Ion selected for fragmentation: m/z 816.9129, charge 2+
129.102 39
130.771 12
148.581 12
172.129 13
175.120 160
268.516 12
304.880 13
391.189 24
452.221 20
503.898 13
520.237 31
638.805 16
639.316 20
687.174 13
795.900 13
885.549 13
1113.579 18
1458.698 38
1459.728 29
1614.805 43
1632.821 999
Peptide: KVEGISEVRDETDR, very likely
Mods: none; Chemical formula: C66H113N21O27; Precursor mass error: -0.1 ppm; Source protein: DNA topoisomerase 4 subunit A (parC, Q45066); Protein positions: 283-296; Species: Bacillus subtilis; Order not fixed by the main ion series: K1-E3, G4-D10, T12-D13
Fragment matches: 175.120 (y1) | 391.189 (y3) | 520.237 (y4) | 638.805 (y11^2+) | 1113.579 (b10) | 1458.698 (b13)

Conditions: The sample was prepared from Bacillus subtilis subsp. subtilis str. 168. Peptides were produced with trypsin as the protease. The experiment used Q Exactive as its mass spectrometer.